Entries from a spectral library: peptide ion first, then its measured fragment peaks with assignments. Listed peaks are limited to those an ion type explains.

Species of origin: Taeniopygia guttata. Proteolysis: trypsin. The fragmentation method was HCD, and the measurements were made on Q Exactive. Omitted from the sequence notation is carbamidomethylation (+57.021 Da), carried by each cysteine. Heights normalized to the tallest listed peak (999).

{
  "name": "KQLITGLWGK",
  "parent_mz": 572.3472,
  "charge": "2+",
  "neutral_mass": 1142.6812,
  "peaks": {"84.045": [112, "immonium Q-NH3"], "84.081": [791, "immonium K-NH3"], "86.097": [999, "immonium L/I"], "101.072": [125, "immonium Q"], "129.102": [595, "y1-H2O"], "130.086": [189, "y1-NH3"], "147.113": [292, "y1"], "159.092": [41, "immonium W"], "204.134": [182, "y2"], "239.150": [42, "b2-H2O"], "240.134": [113, "b2-NH3"], "390.211": [69, "y3"], "560.324": [30, "y5"], "661.370": [44, "y6"], "774.447": [57, "y7"], "887.530": [56, "y8"]}
}
Certainty: very strong, 99%

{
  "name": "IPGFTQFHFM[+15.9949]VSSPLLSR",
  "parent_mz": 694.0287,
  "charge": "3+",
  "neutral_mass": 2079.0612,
  "peaks": {"155.081": [999, "int(PG)"], "175.119": [302, "y1"], "177.103": [123, "int(GF-CO)"], "183.149": [348, "a2"], "199.180": [101, "int(LL-CO)"], "205.098": [90, "int(GF)"], "211.144": [191, "b2"], "227.174": [83, "int(LL)"], "230.113": [122, "int(TQ)"], "257.139": [112, "int(FH-CO)"], "262.150": [169, "y2"], "268.166": [111, "b3"], "285.134": [217, "int(FH)"], "295.110": [118, "int(FM[+15.9949])"], "302.150": [316, "int(PGF)"], "375.235": [111, "y3"], "403.199": [81, "int(PGFT)"], "514.238": [89, "int(TQFH)"], "531.253": [117, "int(PGFTQ)"], "585.373": [609, "y5"], "645.334": [131, "y11++"], "656.332": [224, "y17+++"], "672.405": [436, "y6"], "678.323": [148, "int(PGFTQF)"], "759.435": [943, "y7"], "833.427": [243, "y14++"], "858.504": [728, "y8"], "903.471": [280, "y16-CH4SO++"], "906.958": [94, "y15++"], "935.471": [440, "y16++"], "941.540": [574, "y9-CH4SO"], "951.995": [156, "y17-CH4SO++"], "983.990": [110, "y17++"], "984.495": [176, "y17++ isotope"], "1005.538": [316, "y9"], "1088.609": [453, "y10-CH4SO"], "1152.616": [368, "y10"], "1225.666": [251, "y11-CH4SO"], "1289.668": [197, "y11"], "1372.731": [119, "y12-CH4SO"]}
}
Certainty: very strong, 99%